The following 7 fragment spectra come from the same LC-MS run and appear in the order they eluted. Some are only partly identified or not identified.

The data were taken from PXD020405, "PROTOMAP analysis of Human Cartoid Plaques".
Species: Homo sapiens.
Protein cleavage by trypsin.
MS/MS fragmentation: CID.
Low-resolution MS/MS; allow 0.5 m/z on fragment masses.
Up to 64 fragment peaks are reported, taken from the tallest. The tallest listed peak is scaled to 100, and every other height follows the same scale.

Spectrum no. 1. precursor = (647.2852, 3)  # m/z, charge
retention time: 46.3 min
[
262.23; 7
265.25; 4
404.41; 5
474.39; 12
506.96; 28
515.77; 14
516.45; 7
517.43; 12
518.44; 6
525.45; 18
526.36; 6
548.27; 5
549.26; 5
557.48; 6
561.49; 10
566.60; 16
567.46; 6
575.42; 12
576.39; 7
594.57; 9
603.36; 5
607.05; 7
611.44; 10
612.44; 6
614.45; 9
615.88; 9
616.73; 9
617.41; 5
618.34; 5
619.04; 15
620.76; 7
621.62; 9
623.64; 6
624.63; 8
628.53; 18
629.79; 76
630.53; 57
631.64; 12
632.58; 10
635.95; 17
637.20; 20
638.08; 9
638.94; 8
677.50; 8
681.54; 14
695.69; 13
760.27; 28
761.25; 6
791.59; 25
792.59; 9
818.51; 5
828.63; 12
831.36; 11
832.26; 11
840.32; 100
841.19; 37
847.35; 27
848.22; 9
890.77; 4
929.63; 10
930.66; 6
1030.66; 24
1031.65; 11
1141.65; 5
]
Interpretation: SC[Propionamide]C[Carbamidomethyl]EEQNKVNC[Carbamidomethyl]LQTR (prob. 75%)
Fragment assignments:
[
262.23; 7 [b2]
265.25; 4 [n/a]
404.41; 5 [y3]
474.39; 12 [n/a]
506.96; 28 [n/a]
515.77; 14 [n/a]
516.45; 7 [n/a]
517.43; 12 [y4]
518.44; 6 [n/a]
525.45; 18 [n/a]
526.36; 6 [n/a]
548.27; 5 [n/a]
549.26; 5 [n/a]
557.48; 6 [n/a]
561.49; 10 [n/a]
566.60; 16 [n/a]
567.46; 6 [n/a]
575.42; 12 [b9 2+]
576.39; 7 [n/a]
594.57; 9 [n/a]
603.36; 5 [n/a]
607.05; 7 [n/a]
611.44; 10 [n/a]
612.44; 6 [n/a]
614.45; 9 [n/a]
615.88; 9 [n/a]
616.73; 9 [n/a]
617.41; 5 [n/a]
618.34; 5 [n/a]
619.04; 15 [n/a]
620.76; 7 [n/a]
621.62; 9 [n/a]
623.64; 6 [n/a]
624.63; 8 [n/a]
628.53; 18 [n/a]
629.79; 76 [n/a]
630.53; 57 [y10 2+]
631.64; 12 [n/a]
632.58; 10 [n/a]
635.95; 17 [n/a]
637.20; 20 [n/a]
638.08; 9 [n/a]
638.94; 8 [n/a]
677.50; 8 [y5]
681.54; 14 [n/a]
695.69; 13 [y11 2+]
760.27; 28 [n/a]
761.25; 6 [n/a]
791.59; 25 [y6]
792.59; 9 [y6 isotope]
818.51; 5 [n/a]
828.63; 12 [n/a]
831.36; 11 [n/a]
832.26; 11 [n/a]
840.32; 100 [y13 2+]
841.19; 37 [n/a]
847.35; 27 [n/a]
848.22; 9 [n/a]
890.77; 4 [n/a]
929.63; 10 [n/a]
930.66; 6 [n/a]
1030.66; 24 [n/a]
1031.65; 11 [n/a]
1141.65; 5 [n/a]
]

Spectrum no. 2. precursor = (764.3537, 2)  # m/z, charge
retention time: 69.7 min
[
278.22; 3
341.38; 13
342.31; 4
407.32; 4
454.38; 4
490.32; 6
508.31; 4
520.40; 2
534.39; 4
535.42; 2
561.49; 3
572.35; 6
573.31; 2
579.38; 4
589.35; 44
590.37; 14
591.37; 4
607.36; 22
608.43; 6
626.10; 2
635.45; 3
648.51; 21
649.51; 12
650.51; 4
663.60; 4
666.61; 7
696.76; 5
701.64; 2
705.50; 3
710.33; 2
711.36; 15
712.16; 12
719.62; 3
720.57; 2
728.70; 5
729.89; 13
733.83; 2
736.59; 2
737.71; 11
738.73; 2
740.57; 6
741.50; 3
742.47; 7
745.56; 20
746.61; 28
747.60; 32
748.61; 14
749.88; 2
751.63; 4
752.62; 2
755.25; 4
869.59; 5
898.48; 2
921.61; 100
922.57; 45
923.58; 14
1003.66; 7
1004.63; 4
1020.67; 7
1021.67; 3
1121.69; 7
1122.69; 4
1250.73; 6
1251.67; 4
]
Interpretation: NYETVPC[Propionamide]DSTISK (prob. 70%)
Fragment assignments:
[
278.22; 3 [b2]
341.38; 13 [n/a]
342.31; 4 [n/a]
407.32; 4 [b3]
454.38; 4 [n/a]
490.32; 6 [b4-H2O]
508.31; 4 [b4]
520.40; 2 [n/a]
534.39; 4 [n/a]
535.42; 2 [n/a]
561.49; 3 [y10 2+]
572.35; 6 [n/a]
573.31; 2 [n/a]
579.38; 4 [a5]
589.35; 44 [b5-H2O]
590.37; 14 [n/a]
591.37; 4 [n/a]
607.36; 22 [b5]
608.43; 6 [b5 isotope]
626.10; 2 [n/a]
635.45; 3 [n/a]
648.51; 21 [n/a]
649.51; 12 [n/a]
650.51; 4 [n/a]
663.60; 4 [n/a]
666.61; 7 [n/a]
696.76; 5 [n/a]
701.64; 2 [n/a]
705.50; 3 [n/a]
710.33; 2 [n/a]
711.36; 15 [n/a]
712.16; 12 [n/a]
719.62; 3 [n/a]
720.57; 2 [n/a]
728.70; 5 [n/a]
729.89; 13 [n/a]
733.83; 2 [n/a]
736.59; 2 [n/a]
737.71; 11 [n/a]
738.73; 2 [n/a]
740.57; 6 [n/a]
741.50; 3 [n/a]
742.47; 7 [n/a]
745.56; 20 [n/a]
746.61; 28 [n/a]
747.60; 32 [n/a]
748.61; 14 [n/a]
749.88; 2 [n/a]
751.63; 4 [n/a]
752.62; 2 [n/a]
755.25; 4 [n/a]
869.59; 5 [n/a]
898.48; 2 [n/a]
921.61; 100 [y8]
922.57; 45 [y8 isotope]
923.58; 14 [n/a]
1003.66; 7 [y9-NH3]
1004.63; 4 [y9-NH3 isotope]
1020.67; 7 [y9]
1021.67; 3 [y9 isotope]
1121.69; 7 [y10]
1122.69; 4 [y10 isotope]
1250.73; 6 [y11]
1251.67; 4 [y11 isotope]
]

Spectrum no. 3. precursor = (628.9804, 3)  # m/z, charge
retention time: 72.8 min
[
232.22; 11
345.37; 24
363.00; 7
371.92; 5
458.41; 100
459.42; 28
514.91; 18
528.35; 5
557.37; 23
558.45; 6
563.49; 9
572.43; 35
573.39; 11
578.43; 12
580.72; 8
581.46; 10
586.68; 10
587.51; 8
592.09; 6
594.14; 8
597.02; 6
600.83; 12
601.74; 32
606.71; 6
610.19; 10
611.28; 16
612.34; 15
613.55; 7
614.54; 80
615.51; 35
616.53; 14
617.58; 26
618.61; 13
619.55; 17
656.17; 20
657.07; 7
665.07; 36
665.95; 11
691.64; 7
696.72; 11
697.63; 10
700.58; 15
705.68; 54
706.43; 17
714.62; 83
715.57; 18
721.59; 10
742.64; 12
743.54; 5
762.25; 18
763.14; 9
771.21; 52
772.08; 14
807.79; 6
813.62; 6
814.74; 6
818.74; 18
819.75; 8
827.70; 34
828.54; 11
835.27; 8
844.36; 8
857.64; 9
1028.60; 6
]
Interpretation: N[Deamidated]GNGGPGPYVGQAGTATLPR (prob. 20%); else NGN[Deamidated]GGPGPYVGQAGTATLPR (prob. 15%)
Fragment assignments (first sequence):
[
232.22; 11 [n/a]
345.37; 24 [n/a]
363.00; 7 [n/a]
371.92; 5 [n/a]
458.41; 100 [n/a]
459.42; 28 [n/a]
514.91; 18 [n/a]
528.35; 5 [n/a]
557.37; 23 [y5]
558.45; 6 [y5 isotope]
563.49; 9 [n/a]
572.43; 35 [n/a]
573.39; 11 [n/a]
578.43; 12 [n/a]
580.72; 8 [n/a]
581.46; 10 [n/a]
586.68; 10 [n/a]
587.51; 8 [n/a]
592.09; 6 [n/a]
594.14; 8 [n/a]
597.02; 6 [n/a]
600.83; 12 [n/a]
601.74; 32 [n/a]
606.71; 6 [n/a]
610.19; 10 [n/a]
611.28; 16 [n/a]
612.34; 15 [n/a]
613.55; 7 [n/a]
614.54; 80 [b14 2+]
615.51; 35 [n/a]
616.53; 14 [n/a]
617.58; 26 [y12 2+]
618.61; 13 [n/a]
619.55; 17 [n/a]
656.17; 20 [n/a]
657.07; 7 [n/a]
665.07; 36 [b15 2+]
665.95; 11 [n/a]
691.64; 7 [n/a]
696.72; 11 [n/a]
697.63; 10 [n/a]
700.58; 15 [b16 2+]
705.68; 54 [n/a]
706.43; 17 [n/a]
714.62; 83 [n/a]
715.57; 18 [n/a]
721.59; 10 [n/a]
742.64; 12 [n/a]
743.54; 5 [n/a]
762.25; 18 [n/a]
763.14; 9 [n/a]
771.21; 52 [y16 2+]
772.08; 14 [n/a]
807.79; 6 [n/a]
813.62; 6 [n/a]
814.74; 6 [n/a]
818.74; 18 [n/a]
819.75; 8 [n/a]
827.70; 34 [n/a]
828.54; 11 [n/a]
835.27; 8 [n/a]
844.36; 8 [n/a]
857.64; 9 [n/a]
1028.60; 6 [n/a]
]

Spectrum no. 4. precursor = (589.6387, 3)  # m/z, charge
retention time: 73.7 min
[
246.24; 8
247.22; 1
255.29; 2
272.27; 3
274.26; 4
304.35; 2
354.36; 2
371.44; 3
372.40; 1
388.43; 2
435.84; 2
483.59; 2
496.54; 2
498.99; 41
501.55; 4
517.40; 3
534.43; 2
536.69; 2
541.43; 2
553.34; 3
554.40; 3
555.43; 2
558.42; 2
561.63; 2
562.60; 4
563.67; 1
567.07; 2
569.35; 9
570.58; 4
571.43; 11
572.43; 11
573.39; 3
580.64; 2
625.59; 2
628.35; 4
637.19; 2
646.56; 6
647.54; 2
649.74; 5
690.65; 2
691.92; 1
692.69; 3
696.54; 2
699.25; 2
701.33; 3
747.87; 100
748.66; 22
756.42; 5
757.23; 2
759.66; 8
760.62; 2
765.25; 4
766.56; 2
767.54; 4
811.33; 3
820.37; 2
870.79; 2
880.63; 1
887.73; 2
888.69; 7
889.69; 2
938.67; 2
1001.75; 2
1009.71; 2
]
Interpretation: unknown

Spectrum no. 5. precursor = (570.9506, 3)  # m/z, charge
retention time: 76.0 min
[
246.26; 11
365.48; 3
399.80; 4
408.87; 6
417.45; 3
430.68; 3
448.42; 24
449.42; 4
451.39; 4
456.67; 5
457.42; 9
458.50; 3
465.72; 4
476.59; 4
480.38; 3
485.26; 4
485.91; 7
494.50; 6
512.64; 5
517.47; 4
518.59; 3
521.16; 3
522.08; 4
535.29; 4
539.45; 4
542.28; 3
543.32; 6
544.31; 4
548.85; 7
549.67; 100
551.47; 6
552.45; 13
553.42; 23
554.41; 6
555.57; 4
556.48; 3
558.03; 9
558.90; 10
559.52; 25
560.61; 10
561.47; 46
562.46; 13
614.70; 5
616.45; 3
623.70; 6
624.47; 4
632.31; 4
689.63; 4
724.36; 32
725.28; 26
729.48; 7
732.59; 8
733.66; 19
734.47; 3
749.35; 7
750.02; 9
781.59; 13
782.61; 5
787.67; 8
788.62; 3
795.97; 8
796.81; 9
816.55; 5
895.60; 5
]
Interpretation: unidentified

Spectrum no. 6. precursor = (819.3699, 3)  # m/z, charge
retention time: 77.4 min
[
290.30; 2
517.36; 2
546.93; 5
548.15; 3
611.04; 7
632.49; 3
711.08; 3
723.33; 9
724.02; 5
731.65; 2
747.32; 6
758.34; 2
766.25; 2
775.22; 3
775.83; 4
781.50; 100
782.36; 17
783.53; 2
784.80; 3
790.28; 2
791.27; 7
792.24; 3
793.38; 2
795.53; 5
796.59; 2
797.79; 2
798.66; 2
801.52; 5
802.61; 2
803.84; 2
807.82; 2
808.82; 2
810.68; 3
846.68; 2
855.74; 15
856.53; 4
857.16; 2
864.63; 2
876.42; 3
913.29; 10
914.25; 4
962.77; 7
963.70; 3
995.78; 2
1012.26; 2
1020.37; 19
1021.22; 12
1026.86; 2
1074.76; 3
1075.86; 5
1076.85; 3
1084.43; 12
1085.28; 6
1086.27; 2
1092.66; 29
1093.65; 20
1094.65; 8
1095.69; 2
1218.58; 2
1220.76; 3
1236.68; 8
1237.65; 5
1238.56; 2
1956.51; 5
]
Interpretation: unknown

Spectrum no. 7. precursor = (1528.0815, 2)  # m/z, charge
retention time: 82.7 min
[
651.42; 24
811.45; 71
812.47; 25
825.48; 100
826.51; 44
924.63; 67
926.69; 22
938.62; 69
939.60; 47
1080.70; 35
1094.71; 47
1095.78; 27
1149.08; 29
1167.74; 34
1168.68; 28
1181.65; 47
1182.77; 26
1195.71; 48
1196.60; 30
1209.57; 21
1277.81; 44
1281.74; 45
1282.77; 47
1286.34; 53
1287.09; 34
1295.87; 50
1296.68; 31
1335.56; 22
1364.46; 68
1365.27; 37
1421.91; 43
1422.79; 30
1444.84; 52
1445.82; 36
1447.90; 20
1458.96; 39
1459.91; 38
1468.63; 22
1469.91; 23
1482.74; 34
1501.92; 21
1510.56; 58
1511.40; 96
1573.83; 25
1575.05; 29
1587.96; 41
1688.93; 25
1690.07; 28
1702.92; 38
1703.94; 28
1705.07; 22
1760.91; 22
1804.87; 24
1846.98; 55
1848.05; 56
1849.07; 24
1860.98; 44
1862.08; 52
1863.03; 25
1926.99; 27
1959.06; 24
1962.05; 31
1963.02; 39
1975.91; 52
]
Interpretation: not identified